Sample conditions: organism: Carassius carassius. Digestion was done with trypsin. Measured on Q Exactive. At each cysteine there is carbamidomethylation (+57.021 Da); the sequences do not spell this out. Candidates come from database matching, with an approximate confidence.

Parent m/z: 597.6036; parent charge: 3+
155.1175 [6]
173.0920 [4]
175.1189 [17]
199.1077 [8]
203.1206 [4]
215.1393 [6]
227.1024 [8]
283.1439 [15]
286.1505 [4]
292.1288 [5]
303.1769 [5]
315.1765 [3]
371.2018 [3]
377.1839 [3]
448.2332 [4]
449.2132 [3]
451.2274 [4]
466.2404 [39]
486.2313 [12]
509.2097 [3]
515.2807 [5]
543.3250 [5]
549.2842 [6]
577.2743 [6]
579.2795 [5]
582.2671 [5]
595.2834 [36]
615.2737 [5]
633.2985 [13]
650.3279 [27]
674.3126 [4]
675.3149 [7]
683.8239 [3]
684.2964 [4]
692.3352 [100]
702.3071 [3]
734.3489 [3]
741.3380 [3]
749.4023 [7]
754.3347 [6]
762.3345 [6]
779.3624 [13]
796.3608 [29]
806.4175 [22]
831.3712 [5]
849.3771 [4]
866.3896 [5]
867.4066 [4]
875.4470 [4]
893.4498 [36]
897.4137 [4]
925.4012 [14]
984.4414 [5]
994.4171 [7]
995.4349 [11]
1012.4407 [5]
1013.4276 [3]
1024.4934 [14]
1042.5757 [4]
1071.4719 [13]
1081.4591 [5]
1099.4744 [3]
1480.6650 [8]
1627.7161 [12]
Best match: YFDRVDESSPEYQR (almost certain)
Mods: none
Calculated monoisotopic mass: 1789.7907 Da
Cleavages seen: 10 of 13
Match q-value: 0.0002
Neutral mass: 1789.789 Da
Stretches of unproven order: Y1-F2, D3-R4, V5-D6
Explained peaks:
175.1189,y1
199.1077,int PE-CO
227.1024,int PE
283.1439,a2
286.1505,y2-NH3
292.1288,int YQ
303.1769,y2
371.2018,int DRV
448.2332,y3-H2O
449.2132,y3-NH3
466.2404,y3
486.2313,int DRVD
577.2743,y4-H2O
582.2671,b4
595.2834,y4
675.3149,y5-NH3
692.3352,y5
762.3345,y6-NH3
779.3624,y6
796.3608,b6
849.3771,y7-NH3
897.4137,a7
925.4012,b7
984.4414,a8
994.4171,b8-H2O
995.4349,y8
1012.4407,b8
1071.4719,a9
1081.4591,b9-H2O
1099.4744,b9
1480.6650,y12